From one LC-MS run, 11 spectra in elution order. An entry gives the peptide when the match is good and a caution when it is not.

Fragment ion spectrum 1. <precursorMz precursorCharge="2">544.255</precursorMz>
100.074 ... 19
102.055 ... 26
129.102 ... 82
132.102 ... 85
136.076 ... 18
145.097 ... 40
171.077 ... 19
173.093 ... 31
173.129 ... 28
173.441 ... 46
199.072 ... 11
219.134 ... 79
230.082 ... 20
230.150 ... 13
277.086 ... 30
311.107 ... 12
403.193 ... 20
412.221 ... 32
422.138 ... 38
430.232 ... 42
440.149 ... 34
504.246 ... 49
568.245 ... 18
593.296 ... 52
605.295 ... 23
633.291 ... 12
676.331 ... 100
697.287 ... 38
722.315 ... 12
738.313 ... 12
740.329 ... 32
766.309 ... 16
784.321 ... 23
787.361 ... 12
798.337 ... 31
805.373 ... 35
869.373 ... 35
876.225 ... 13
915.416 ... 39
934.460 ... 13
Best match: ATKEYM(ox)ESL - very high
Precursor neutral mass: 1086.495 Da
Fragment matches:
mz,ion
676.331,b6-CH4SO
132.102,y1
219.134,y2
593.296,b5
430.232,b4
145.097,a2
915.416,y7
422.138,internal-EYM(ox)-H2O
869.373,b7
805.373,b7-CH4SO
440.149,internal-EYM(ox)
412.221,b4-H2O
740.329,b6
173.093,b2
102.055,imm(E)
568.245,internal-KEYM(ox)
136.076,imm(Y)
722.315,b6-H2O

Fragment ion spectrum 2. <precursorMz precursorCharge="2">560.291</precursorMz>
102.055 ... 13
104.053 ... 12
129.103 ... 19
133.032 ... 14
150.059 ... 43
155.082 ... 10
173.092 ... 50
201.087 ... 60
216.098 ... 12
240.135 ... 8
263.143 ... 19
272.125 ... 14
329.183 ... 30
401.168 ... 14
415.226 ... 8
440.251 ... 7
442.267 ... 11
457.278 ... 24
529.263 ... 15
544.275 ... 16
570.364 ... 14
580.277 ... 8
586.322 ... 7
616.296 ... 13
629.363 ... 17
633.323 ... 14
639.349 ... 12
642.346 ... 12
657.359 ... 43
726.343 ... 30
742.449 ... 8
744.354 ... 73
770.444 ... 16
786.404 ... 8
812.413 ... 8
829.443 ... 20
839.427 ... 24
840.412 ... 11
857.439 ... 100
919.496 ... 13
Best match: AEAEKSQLIM - very high
Precursor neutral mass: 1118.567 Da
Fragment matches:
mz,ion
857.439,b8
744.354,b7
201.087,b2
173.092,a2
150.059,y1
726.343,b7-H2O
329.183,internal-AEK
457.278,internal-KSQL
839.427,b8-H2O
829.443,a8
263.143,y2
529.263,b5
401.168,b4
272.125,b3
102.055,imm(E)
919.496,y8
616.296,b6
216.098,internal-SQ
104.053,imm(M)
442.267,internal-SQLI
840.412,b8-NH3

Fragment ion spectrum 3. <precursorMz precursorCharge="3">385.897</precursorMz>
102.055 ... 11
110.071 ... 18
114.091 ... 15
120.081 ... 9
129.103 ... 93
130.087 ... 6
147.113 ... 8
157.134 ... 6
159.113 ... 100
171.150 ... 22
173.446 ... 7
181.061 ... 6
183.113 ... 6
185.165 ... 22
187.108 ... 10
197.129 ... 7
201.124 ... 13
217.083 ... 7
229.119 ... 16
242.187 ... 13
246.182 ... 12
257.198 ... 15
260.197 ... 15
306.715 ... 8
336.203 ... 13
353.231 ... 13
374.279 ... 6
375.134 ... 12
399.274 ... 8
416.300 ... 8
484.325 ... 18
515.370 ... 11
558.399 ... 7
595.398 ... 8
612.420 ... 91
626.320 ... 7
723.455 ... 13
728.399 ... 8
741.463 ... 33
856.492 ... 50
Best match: SVIDEPVRLK - very high
Precursor neutral mass: 1154.669 Da
Fragment matches:
mz,ion
159.113,a2
129.103,y1-H2O
612.420,y5
856.492,y7
741.463,y6
229.119,internal-ID
260.197,y2
353.231,internal-PVR
201.124,internal-ID-CO
723.455,y6-H2O
242.187,y2-H2O
515.370,y4
102.055,imm(E)
187.108,b2
399.274,y3-NH3
306.715,y5++
416.300,y3
595.398,y5-NH3
147.113,y1
197.129,internal-PV
130.087,y1-NH3

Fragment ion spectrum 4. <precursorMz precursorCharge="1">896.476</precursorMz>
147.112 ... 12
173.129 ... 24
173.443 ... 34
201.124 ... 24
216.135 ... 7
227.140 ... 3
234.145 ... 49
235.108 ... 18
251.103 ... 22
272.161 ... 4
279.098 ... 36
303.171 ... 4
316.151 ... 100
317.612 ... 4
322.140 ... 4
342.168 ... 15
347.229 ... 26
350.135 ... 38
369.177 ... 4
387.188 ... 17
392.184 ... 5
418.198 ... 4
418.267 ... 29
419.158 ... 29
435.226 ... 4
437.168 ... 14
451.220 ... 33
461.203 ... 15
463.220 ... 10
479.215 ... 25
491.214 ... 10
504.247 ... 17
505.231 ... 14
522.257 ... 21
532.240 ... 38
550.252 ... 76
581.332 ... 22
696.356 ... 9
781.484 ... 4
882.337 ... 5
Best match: SLDYAISK - very high
Precursor neutral mass: 895.469 Da
Fragment matches:
mz,ion
316.151,b3
550.252,b5
234.145,y2
350.135,internal-DYA
532.240,b5-H2O
279.098,internal-DY
451.220,a4
418.267,y4
347.229,y3
479.215,b4
201.124,b2
173.129,a2
581.332,y5
251.103,internal-DY-CO
522.257,a5
235.108,internal-YA
461.203,b4-H2O
147.112,y1
463.220,internal-LDYA
696.356,y6
216.135,y2-H2O
392.184,internal-LDY
435.226,internal-YAIS
272.161,internal-AIS

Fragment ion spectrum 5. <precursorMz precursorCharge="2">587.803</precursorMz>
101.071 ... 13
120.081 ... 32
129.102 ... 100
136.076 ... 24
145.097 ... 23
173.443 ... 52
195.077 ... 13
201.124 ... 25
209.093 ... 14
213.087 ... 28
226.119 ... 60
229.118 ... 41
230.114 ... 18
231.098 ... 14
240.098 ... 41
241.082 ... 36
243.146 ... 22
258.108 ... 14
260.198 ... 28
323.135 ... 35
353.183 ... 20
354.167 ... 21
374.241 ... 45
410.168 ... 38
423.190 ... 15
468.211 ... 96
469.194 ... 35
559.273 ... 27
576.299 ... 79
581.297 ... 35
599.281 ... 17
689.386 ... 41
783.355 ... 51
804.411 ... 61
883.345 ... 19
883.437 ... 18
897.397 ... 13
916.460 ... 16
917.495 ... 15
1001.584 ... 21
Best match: QELDISDNKL - very high
Precursor neutral mass: 1173.591 Da
Fragment matches:
mz,ion
468.211,b4-H2O
576.299,y5
804.411,y7
783.355,b7-H2O
374.241,y3
229.118,internal-LD
689.386,y6
240.098,b2-H2O
241.082,b2-NH3
581.297,b5-H2O
469.194,b4-NH3
260.198,y2
559.273,y5-NH3
201.124,internal-IS
243.146,internal-NK
354.167,b3-NH3
353.183,b3-H2O
230.114,a2
917.495,y8
258.108,b2
101.071,a1
897.397,b8-H2O

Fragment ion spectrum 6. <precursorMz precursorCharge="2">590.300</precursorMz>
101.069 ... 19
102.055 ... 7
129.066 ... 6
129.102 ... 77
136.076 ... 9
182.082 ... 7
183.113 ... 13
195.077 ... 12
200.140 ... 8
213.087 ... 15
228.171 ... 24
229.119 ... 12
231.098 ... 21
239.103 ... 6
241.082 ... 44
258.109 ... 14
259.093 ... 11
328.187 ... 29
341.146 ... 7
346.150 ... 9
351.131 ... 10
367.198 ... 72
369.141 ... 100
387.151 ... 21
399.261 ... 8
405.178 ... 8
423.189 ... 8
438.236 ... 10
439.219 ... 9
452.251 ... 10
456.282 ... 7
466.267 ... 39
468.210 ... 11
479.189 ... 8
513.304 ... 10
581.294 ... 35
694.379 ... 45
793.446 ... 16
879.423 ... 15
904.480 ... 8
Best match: EEQVLDVKGY - very high
Precursor neutral mass: 1178.585 Da
Fragment matches:
mz,ion
369.141,b3-H2O
367.198,y3
694.379,y6
241.082,b2-H2O
466.267,y4
581.294,y5
328.187,internal-VLD
228.171,internal-VK
231.098,a2
387.151,b3
793.446,y7
258.109,internal-EQ
229.119,internal-LD
259.093,b2
468.210,b4-H2O
452.251,y8-H2O++
136.076,imm(Y)
904.480,y8-NH3
182.082,y1
102.055,a1
456.282,internal-LDVK
239.103,y2

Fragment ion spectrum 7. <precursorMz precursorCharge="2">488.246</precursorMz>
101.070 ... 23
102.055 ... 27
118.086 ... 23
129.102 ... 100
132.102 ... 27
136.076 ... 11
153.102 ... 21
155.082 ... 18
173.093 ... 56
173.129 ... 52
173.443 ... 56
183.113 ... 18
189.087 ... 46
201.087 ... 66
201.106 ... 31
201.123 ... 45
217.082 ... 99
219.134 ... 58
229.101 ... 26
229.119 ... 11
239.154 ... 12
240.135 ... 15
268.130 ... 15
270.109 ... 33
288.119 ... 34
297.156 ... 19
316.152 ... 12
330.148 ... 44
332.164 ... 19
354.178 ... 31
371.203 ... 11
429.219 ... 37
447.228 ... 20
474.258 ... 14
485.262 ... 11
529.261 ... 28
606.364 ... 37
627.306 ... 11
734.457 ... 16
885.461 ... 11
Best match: AESLQPMTV - very high
Precursor neutral mass: 974.477 Da
Fragment matches:
mz,ion
201.087,b2
219.134,y2
173.093,a2
201.123,y2-H2O
330.148,internal-PMT
429.219,y4-H2O
288.119,b3
270.109,b3-H2O
529.261,b5
102.055,imm(E)
118.086,y1
101.070,imm(Q)
447.228,y4
332.164,y3-H2O

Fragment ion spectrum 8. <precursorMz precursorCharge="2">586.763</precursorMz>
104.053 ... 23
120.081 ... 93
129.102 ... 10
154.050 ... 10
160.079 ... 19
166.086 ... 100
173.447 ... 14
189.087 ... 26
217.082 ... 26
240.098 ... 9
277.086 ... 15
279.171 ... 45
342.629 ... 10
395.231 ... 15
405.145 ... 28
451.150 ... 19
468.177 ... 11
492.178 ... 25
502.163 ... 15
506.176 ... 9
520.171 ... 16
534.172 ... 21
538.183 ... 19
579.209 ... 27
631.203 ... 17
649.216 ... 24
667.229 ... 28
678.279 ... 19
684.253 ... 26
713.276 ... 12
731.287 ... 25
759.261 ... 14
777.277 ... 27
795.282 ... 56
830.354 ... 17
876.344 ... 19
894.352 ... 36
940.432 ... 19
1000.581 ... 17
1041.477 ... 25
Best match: SESSM(ox)EQVLF - very high
Precursor neutral mass: 1171.511 Da
Fragment matches:
mz,ion
166.086,y1
120.081,imm(F)
795.282,b7
279.171,y2
894.352,b8
405.145,internal-M(ox)EQ
667.229,b6
777.277,b7-H2O
217.082,b2
189.087,a2
731.287,b7-CH4SO
492.178,internal-SM(ox)EQ
649.216,b6-H2O
104.053,imm(M)
451.150,internal-ESSM(ox)
876.344,b8-H2O
538.183,b5
830.354,b8-CH4SO
520.171,b5-H2O
277.086,internal-M(ox)E

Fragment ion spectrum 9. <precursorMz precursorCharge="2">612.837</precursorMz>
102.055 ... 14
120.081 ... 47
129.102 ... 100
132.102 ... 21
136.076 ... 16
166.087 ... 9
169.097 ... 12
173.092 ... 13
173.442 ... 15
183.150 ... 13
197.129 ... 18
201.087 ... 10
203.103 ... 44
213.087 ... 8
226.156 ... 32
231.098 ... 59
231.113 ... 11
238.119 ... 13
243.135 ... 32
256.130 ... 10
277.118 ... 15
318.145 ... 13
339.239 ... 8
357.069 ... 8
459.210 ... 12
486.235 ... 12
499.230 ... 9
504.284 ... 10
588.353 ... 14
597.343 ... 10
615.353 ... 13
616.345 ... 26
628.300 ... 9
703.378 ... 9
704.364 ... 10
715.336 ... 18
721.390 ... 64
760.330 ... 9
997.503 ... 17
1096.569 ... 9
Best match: KVFEPKLNYS - high
Precursor neutral mass: 1223.659 Da
Fragment matches:
mz,ion
721.390,y6
120.081,imm(F)
616.345,internal-PKLNY
997.503,y8
136.076,imm(Y)
102.055,imm(E)
704.364,y6-NH3
504.284,b4
1096.569,y9
703.378,y6-H2O
339.239,internal-PKL

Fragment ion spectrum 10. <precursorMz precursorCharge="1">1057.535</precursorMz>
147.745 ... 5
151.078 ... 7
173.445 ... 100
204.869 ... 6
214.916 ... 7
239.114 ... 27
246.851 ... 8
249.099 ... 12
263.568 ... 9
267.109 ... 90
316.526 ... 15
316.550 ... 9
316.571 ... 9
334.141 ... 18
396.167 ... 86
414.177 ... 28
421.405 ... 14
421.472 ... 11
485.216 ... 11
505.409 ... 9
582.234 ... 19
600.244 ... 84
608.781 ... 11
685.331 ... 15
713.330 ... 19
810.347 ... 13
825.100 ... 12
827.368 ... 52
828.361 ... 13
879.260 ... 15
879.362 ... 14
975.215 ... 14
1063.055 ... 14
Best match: HEFADLNLV - very high
Precursor neutral mass: 1056.528 Da
Fragment matches:
mz,ion
267.109,b2
600.244,b5
827.368,b7
414.177,b3
239.114,a2
582.234,b5-H2O
713.330,b6
334.141,internal-FAD
685.331,a6
810.347,b7-NH3
485.216,b4

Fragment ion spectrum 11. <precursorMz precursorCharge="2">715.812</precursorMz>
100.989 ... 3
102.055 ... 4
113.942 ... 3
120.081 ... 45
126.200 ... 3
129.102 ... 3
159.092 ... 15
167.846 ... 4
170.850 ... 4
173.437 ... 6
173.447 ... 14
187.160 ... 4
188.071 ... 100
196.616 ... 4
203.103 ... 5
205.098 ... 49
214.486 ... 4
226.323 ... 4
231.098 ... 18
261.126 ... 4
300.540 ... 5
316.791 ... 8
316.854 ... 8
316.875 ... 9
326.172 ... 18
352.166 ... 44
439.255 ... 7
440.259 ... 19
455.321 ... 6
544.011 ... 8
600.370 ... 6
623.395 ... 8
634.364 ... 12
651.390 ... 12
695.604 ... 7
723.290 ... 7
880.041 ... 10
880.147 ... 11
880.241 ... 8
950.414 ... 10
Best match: TEFSEENLEFW - moderate; alternatively TEFSEENIEFW - very low
The I/L forms fit the peaks equally well.
Precursor neutral mass: 1429.609 Da
Fragment matches (first sequence):
mz,ion
205.098,y1
120.081,imm(F)
352.166,y2
231.098,b2
159.092,imm(W)
950.414,b8
723.290,b6
203.103,a2
102.055,imm(E)

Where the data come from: The sample was sourced from Homo sapiens. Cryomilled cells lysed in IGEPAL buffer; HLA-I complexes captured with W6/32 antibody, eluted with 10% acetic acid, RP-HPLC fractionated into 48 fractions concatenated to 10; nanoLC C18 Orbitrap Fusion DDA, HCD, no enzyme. The peptides under study were measured in the absence of a protease digestion step. The data come from Orbitrap Fusion.